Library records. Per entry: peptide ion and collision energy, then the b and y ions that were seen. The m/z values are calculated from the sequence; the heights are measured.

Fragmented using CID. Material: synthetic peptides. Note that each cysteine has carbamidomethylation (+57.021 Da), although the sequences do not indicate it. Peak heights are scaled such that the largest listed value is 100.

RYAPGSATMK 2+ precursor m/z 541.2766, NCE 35
273.145 (6) "b5²⁺"
278.153 (27) "y2"
297.649 (4) "y6²⁺"
320.172 (13) "b2"
346.176 (8) "y7²⁺"
352.180 (8) "b7²⁺"
379.201 (15) "y3"
391.209 (41) "b3"
402.704 (36) "b8²⁺"
450.238 (34) "y4"
463.226 (39) "y9²⁺"
468.224 (30) "b9²⁺"
488.262 (45) "b4"
545.283 (8) "b5"
632.315 (35) "b6"
691.344 (37) "y7"
703.352 (46) "b7"
762.381 (14) "y8"
804.400 (97) "b8"
925.445 (26) "y9"
935.440 (100) "b9"

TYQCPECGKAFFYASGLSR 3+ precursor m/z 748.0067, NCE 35
260.148 (1) "y5²⁺"
262.151 (3) "y2"
265.118 (4) "b2"
375.235 (5) "y3"
377.198 (2) "y7²⁺"
393.177 (6) "b3"
432.257 (20) "y4"
450.732 (2) "y8²⁺"
519.289 (33) "y5"
524.267 (3) "y9²⁺"
553.208 (18) "b4"
559.785 (1) "y10²⁺"
562.729 (2) "b9²⁺"
590.326 (34) "y6"
598.247 (11) "b10²⁺"
650.260 (1) "b5"
652.343 (7) "y12²⁺"
671.781 (24) "b11²⁺"
732.359 (13) "y13²⁺"
753.389 (26) "y7"
779.303 (4) "b6"
845.406 (89) "y15²⁺"
862.366 (22) "b14²⁺"
900.457 (30) "y8"
905.882 (22) "b15²⁺"
925.422 (100) "y16²⁺"
934.393 (5) "b16²⁺"
939.333 (5) "b7"
989.451 (72) "y17²⁺"
990.935 (24) "b17²⁺"
996.355 (2) "b8"
1034.451 (5) "b18²⁺"
1047.526 (10) "y9"
1118.563 (5) "y10"
1124.450 (2) "b9"
1195.487 (3) "b10"
1246.658 (1) "y11"
1303.679 (1) "y12"
1342.555 (3) "b11"
1489.624 (1) "b12"
1592.753 (1) "y14"
1689.805 (1) "y15"

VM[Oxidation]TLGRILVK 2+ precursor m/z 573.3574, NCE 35
246.181 (22) "y2"
247.111 (16) "b2"
337.686 (3) "b6²⁺"
343.240 (1) "y6²⁺"
348.159 (10) "b3"
359.265 (7) "y3"
394.228 (14) "b7²⁺"
399.782 (2) "y7²⁺"
450.305 (38) "y8²⁺"
450.770 (38) "b8²⁺"
461.243 (2) "b4"
472.349 (6) "y4"
500.305 (10) "b9²⁺"
523.823 (26) "y9²⁺"
628.450 (3) "y5"
674.365 (7) "b6"
685.472 (36) "y6"
787.449 (16) "b7"
798.556 (21) "y7"
899.604 (72) "y8"
900.534 (100) "b8"
999.602 (86) "b9"
1046.639 (1) "y9"

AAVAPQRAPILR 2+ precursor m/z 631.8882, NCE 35
242.150 (30) "b3"
288.203 (6) "y2"
313.187 (9) "b4"
347.703 (2) "b7²⁺"
363.243 (1) "y6²⁺"
383.222 (4) "b8²⁺"
401.287 (1) "y3"
410.240 (3) "b5"
427.272 (1) "y7²⁺"
431.748 (5) "b9²⁺"
475.798 (29) "y8²⁺"
488.290 (3) "b10²⁺"
498.340 (46) "y4"
511.317 (18) "y9²⁺"
538.298 (5) "b6"
560.851 (12) "y10²⁺"
569.377 (39) "y5"
596.370 (11) "y11²⁺"
694.399 (22) "b7"
725.478 (1) "y6"
765.437 (23) "b8"
853.537 (1) "y7"
862.489 (2) "b9"
950.589 (12) "y8"
975.573 (30) "b10"
1021.627 (9) "y9"
1088.657 (100) "b11"
1120.695 (1) "y10"

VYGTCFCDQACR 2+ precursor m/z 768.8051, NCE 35
263.139 (10) "b2"
320.160 (4) "b3"
335.150 (24) "y2"
406.187 (24) "y3"
421.208 (7) "b4"
478.689 (2) "y7²⁺"
534.245 (29) "y4"
558.705 (30) "y8²⁺"
581.239 (8) "b5"
609.228 (15) "y9²⁺"
637.739 (100) "y10²⁺"
649.272 (36) "y5"
719.271 (65) "y11²⁺"
728.307 (22) "b6"
809.303 (77) "y6"
888.338 (6) "b7"
956.371 (82) "y7"
1003.365 (28) "b8"
1116.402 (60) "y8"
1131.423 (11) "b9"
1202.460 (13) "b10"
1217.450 (18) "y9"
1274.471 (78) "y10"
1362.491 (11) "b11"
1437.534 (1) "y11"

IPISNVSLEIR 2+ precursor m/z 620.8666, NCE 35
175.119 (1) "y1"
211.144 (5) "b2"
288.203 (20) "y2"
309.184 (1) "y5²⁺"
324.228 (2) "b3"
411.260 (2) "b4"
415.740 (1) "y7²⁺"
417.246 (4) "y3"
459.256 (1) "y8²⁺"
515.798 (1) "y9²⁺"
525.303 (3) "b5"
530.330 (4) "y4"
564.325 (100) "y10²⁺"
617.362 (1) "y5"
624.372 (1) "b6"
711.404 (1) "b7"
716.430 (8) "y6"
824.488 (1) "b8"
830.473 (10) "y7"
917.505 (35) "y8"
953.530 (8) "b9"
1030.589 (16) "y9"
1066.614 (1) "b10"
1127.642 (4) "y10"

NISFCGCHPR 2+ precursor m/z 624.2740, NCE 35
175.119 (1) "y1"
228.134 (18) "b2"
272.172 (26) "y2"
315.166 (6) "b3"
393.660 (10) "y6²⁺"
409.231 (11) "y3"
462.235 (3) "b4"
467.195 (9) "y7²⁺"
488.692 (75) "b8²⁺"
510.711 (100) "y8²⁺"
567.253 (21) "y9²⁺"
569.261 (11) "y4"
679.287 (4) "b6"
786.313 (38) "y6"
839.317 (6) "b7"
933.382 (27) "y7"
976.376 (31) "b8"
1020.414 (73) "y8"
1073.429 (4) "b9"
1133.498 (1) "y9"